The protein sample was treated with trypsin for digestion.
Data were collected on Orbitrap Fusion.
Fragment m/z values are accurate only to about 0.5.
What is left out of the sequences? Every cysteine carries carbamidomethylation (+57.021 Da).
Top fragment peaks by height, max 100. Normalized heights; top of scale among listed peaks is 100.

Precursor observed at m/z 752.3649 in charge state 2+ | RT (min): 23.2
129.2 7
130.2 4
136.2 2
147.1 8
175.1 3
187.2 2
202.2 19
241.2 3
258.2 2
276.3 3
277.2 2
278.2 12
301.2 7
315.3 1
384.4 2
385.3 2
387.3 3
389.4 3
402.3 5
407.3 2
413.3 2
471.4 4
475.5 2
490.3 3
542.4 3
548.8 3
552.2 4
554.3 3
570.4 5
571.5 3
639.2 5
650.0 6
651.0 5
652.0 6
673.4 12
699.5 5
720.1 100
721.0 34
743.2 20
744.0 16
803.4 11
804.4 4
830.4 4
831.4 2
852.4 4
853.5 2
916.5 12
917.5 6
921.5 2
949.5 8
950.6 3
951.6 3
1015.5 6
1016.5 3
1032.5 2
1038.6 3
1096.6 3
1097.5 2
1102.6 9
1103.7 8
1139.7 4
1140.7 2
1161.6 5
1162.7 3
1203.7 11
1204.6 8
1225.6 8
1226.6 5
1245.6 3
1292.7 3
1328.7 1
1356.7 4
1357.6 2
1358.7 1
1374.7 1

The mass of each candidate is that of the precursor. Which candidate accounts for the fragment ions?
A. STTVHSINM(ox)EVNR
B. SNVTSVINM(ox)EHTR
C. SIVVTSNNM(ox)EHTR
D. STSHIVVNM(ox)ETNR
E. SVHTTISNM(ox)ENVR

Answer: B (SNVTSVINM(ox)EHTR).

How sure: firm, 99%
Marked peaks:
175.1: y1
202.2: b2
258.2: y2-18
276.3: y2
301.2: b3
384.4: b4-18
385.3: b4-17
402.3: b4
413.3: y3
471.4: b5-18
542.4: y4
570.4: b6-18
652.0: y11(2+)
673.4: a7
743.2: precursor-18(2+)
803.4: y6
804.4: y6 iso1
916.5: y7
917.5: y7 iso1
1015.5: y8
1016.5: y8 iso1
1102.6: y9
1103.7: y9 iso1
1203.7: y10
1204.6: y10 iso1